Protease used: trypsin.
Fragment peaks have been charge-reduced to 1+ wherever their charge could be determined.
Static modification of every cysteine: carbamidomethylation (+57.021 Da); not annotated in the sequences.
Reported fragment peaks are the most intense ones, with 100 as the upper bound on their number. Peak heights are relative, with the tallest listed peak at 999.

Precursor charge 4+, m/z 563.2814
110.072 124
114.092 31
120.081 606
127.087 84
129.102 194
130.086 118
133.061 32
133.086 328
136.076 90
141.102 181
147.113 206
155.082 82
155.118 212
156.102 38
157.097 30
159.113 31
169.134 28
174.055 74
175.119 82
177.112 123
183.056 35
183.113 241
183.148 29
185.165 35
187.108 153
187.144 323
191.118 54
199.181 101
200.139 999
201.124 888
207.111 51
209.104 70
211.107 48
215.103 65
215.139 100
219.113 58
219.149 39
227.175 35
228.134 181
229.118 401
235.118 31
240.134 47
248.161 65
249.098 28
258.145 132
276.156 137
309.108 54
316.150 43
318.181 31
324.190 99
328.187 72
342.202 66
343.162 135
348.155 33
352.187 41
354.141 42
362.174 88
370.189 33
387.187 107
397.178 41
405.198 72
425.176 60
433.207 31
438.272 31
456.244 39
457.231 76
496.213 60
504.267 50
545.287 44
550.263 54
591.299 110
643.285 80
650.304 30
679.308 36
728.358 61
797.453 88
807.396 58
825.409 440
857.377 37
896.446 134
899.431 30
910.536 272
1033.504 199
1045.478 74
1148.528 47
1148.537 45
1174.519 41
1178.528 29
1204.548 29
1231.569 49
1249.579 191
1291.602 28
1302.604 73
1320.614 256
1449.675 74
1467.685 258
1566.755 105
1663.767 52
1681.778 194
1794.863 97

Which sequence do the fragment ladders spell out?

Charge 4+ and m/z 563.2814 put the neutral mass of the precursor at 2249.096 Da.

y series, reading in from the C-terminus, initial value water plus a proton (19.018):
y1 147.113: +128.095 = K
y2 276.156: +129.043 = E
y3 405.198: +129.042 = E
y4 504.267: +99.069 = V
y5 591.299: +87.032 = S
y6 728.358: +137.059 = H
y7 825.409: +97.051 = P
y8 896.446: +71.037 = A
y9 1033.504: +137.058 = H
y10 1148.537: +115.033 = D
y11 1249.579: +101.042 = T
y12 1320.614: +71.035 = A
y13 1467.685: +147.071 = F
y14 1566.755: +99.070 = V
y15 1681.778: +115.023 = D
y16 1794.863: +113.085 = L/I
From the last y ion to the intact peptide (MH+): 455.24 = residues not identified by this step

For the b series, read from the N-terminus and start from a proton (1.007):
b2 228.134: +227.127 = maybe A + R, or L/I + N, or Q + V; order not shown
b3 343.162: +115.028 = D
b4 456.244: +113.082 = L/I

Together the steps give {227.127}DLLDVFATDHAPHSVEEK, with each open stretch written as its mass. L = Leu or Ile.

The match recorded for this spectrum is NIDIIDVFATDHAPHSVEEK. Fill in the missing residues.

- NI: calculated 227.127, observed 227.127
Total: 2249.096 Da calculated, 2249.096 Da from the precursor.

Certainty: confident
Peak assignments: 110.072 (imm. H), 120.081 (imm. F), 129.102 (y1-H2O), 130.086 (y1-NH3), 147.113 (y1), 159.113 (int(SV-CO)), 187.108 (int(SV)), 191.118 (int(FA-CO)), 199.181 (int(II-CO)), 200.139 (a2), 201.124 (int(ID-CO)), 209.104 (int(HA)), 211.107 (b2-NH3), 215.103 (int(DV)), 219.113 (int(FA)), 227.175 (int(II)), 228.134 (b2), 229.118 (int(ID)), 235.118 (int(PH)), 258.145 (y2-H2O), 276.156 (y2), 316.150 (int(SVE)), 318.181 (int(VFA)), 328.187 (int(IDV)), 342.202 (int(IDI)), 343.162 (b3), 354.141 (int(TDH)), 362.174 (int(DVF)), 387.187 (y3-H2O), 405.198 (y3), 425.176 (int(ATDH)), 433.207 (int(DVFA)), 456.244 (b4), 457.231 (int(DIID)), 504.267 (y4), 550.263 (int(PHSVE)), 591.299 (y5), 679.308 (int(PHSVEE)), 728.358 (y6), 807.396 (y7-H2O), 825.409 (y7), 896.446 (y8), 1033.504 (y9), 1148.537 (y10), 1231.569 (y11-H2O), 1249.579 (y11), 1302.604 (y12-H2O), 1320.614 (y12), 1449.675 (y13-H2O), 1467.685 (y13), 1566.755 (y14), 1663.767 (y15-H2O), 1681.778 (y15), 1794.863 (y16)